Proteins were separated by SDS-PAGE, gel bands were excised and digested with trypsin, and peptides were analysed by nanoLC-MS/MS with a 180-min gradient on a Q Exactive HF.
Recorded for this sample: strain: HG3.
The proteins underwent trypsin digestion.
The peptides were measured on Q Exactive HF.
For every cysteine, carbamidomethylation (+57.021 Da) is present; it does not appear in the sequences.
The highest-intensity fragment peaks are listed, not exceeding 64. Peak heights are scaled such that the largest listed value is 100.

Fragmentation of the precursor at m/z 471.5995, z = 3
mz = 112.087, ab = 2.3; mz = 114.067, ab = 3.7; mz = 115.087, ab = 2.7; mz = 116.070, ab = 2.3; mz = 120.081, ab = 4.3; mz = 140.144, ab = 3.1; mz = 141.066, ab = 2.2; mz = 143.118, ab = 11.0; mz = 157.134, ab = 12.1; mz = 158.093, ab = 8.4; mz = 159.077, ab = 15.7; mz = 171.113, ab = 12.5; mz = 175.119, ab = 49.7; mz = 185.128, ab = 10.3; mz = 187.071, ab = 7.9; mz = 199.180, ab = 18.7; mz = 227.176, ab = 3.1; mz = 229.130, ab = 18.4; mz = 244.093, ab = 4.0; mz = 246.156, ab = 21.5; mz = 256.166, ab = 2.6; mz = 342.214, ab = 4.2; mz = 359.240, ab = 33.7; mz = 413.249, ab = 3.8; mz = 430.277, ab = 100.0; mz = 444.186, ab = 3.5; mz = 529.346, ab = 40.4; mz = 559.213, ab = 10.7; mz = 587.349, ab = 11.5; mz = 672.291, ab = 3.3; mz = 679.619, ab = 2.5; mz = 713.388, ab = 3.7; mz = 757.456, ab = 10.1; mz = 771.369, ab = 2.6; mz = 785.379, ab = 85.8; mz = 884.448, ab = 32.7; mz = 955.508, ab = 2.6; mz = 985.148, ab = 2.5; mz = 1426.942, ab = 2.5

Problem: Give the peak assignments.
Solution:
175.119 → y1 +R
246.156 → y2 +A
359.240 → y3 +L
430.277 → y4 +A
529.346 → y5 +V
227.176 → b2 +LL
785.379 → b7
884.448 → b8 +V
158.093 → y1-NH3
229.130 → y2-NH3
342.214 → y3-NH3
413.249 → y4-NH3
199.180 → a2
143.118 → int VA-CO
157.134 → int AL-CO
171.113 → int VA
185.128 → int AL
256.166 → int ALA
444.186 → int DRGD
112.087 → immonium R-NH3

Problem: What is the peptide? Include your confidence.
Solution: LLDRGDDVVALAR (confident, 99%)

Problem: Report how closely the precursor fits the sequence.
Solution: Calculation gives m/z 471.6001, hence an error of -1.2 ppm.